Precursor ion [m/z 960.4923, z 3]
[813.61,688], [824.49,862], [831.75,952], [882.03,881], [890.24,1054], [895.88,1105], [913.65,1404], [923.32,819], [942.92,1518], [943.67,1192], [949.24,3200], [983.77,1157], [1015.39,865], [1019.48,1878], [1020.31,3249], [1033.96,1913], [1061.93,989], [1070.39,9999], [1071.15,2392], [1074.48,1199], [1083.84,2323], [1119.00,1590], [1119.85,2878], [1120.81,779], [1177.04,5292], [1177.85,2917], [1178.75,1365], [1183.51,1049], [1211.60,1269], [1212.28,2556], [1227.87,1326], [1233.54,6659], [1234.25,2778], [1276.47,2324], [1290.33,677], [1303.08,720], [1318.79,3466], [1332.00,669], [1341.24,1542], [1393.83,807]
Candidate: IMGILNVTPDSLSDGGK(+8.01)FNNVESAINR(+10.01) (0.85)
Molecular formula: C110[13C]12H201N29[15N]6O42S; Error: -2.2 ppm; Matched intensity: 37%; Backbone bonds with an ion: 7 of 26; Protein's organism: Staphylococcus aureus; Precursor neutral mass: 2878.455 Da
Fragment assignments:
y20^2+	1070.39
y23^2+	1233.54
y22^2+	1177.04
y21^2+	1119.85
y19^2+	1019.48
y17^2+	913.65
b8-H2O	824.49
y15^2+	813.61

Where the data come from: The sample was obtained from Staphylococcus aureus subsp. aureus str. Newman. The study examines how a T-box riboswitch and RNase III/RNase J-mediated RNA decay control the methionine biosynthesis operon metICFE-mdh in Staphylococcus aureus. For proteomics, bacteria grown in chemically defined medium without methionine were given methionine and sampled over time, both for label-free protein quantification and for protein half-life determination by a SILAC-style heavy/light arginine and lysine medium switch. Proteins were subjected to digestion with trypsin. The fragment scans are low resolution (about ±0.5 m/z).